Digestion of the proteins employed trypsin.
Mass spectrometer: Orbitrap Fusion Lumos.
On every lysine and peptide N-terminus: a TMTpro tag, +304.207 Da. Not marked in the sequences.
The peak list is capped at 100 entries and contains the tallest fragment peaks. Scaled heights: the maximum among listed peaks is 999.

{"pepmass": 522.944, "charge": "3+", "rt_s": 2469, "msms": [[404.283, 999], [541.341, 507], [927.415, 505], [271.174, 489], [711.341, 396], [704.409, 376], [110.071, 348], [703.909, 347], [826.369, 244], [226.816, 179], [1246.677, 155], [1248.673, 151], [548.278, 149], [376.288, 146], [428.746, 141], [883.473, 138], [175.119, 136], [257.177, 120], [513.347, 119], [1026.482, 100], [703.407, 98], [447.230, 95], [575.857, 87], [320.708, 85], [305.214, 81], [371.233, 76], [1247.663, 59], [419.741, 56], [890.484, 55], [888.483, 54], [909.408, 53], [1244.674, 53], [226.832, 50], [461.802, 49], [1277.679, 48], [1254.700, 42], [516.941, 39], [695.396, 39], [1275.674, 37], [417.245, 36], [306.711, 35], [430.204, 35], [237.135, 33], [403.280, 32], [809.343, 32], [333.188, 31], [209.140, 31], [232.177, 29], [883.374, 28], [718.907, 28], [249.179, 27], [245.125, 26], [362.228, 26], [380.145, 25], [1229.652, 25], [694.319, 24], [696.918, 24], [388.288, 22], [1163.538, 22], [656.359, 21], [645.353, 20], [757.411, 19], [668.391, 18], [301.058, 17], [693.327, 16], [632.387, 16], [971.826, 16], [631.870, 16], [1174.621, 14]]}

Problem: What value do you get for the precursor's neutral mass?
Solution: Mass (neutral) 1565.810 Da, computed as (m/z − 1.00728) × 3.

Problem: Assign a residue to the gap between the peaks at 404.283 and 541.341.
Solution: The residue matching the gap of 137.058 is histidine (H), residue mass 137.059.

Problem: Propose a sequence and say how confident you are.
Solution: VHVTDYTNASR [0.99]

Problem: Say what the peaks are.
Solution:
| m/z | ion |
|---|---|
| 404.283 | b1 |
| 541.341 | b2 |
| 927.415 | y8 |
| 271.174 | b2++ |
| 711.341 | y6 |
| 110.071 | H immonium |
| 826.369 | y7 |
| 548.278 | y5 |
| 376.288 | a1 |
| 428.746 | b5++ |
| 175.119 | y1 |
| 513.347 | a2 |
| 1026.482 | y9 |
| 447.230 | y4 |
| 320.708 | b3++ |
| 305.214 | cleaved tag |
| 371.233 | b4++ |
| 419.741 | b5-H2O++ |
| 909.408 | y8-H2O |
| 516.941 | prec-H2O+++ |
| 430.204 | y4-NH3 |
| 237.135 | internal-HV |
| 809.343 | y7-NH3 |
| 333.188 | y3 |
| 209.140 | internal-HV-CO |
| 245.125 | y2-NH3 |
| 362.228 | b4-H2O++ |
| 380.145 | internal-TDY |
| 694.319 | y6-NH3 |
| 1163.538 | y10 |
| 693.327 | y6-H2O |

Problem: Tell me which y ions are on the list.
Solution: y1, y3, y4, y5, y6, y7, y8, y9 and y10.

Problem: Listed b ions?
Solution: b1, b2, b3, b4 and b5.

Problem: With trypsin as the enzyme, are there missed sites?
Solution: No.

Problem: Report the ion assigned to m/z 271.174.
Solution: Ion: b2++. m/z: 271.174. Corresponds to the first 2 residues (VH), charge 2+.